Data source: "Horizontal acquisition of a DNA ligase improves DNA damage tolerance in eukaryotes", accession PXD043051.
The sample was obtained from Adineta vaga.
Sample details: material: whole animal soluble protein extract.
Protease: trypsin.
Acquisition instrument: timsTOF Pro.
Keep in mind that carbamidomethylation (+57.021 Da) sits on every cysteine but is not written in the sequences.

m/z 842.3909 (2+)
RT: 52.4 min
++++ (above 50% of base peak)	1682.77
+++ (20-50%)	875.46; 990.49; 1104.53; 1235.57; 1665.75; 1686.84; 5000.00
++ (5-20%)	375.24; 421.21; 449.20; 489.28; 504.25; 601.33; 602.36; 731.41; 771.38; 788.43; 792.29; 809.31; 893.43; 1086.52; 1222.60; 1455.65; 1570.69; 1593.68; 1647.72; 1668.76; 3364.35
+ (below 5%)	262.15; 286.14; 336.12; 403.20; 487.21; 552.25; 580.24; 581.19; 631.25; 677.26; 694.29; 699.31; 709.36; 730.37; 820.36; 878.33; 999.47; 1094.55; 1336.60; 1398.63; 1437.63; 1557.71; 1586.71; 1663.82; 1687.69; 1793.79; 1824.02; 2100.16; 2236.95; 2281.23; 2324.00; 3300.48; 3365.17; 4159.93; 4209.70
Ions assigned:
- y2 +SR, 262.15
- y3 +L, 375.24
- y4 +N, 489.28
- y5 +L, 602.36
- y6 +E, 731.41
- y7 +G, 788.43
- y11, 1235.57
- y12 +Y, 1398.63
- y13 +G, 1455.65
- y14 +D, 1570.69
- b3 +LDG, 286.14
- b4 +Y, 449.20
- y13-H2O, 1437.63
- a4, 421.21
- DGY internal, 336.12
Likeliest peptide: LDGYM(+15.99)NDAGELNLSR (secure)
Mods: oxidation on M5
Molecular formula: C69H110N20O27S
Calculated monoisotopic mass: 1682.7570 Da
Error: +6.1 ppm
Matched intensity: 23%
Bond coverage: 10 of 14
Neutral mass: 1682.767 Da
Stretches of unproven order: M5-A8, S14-R15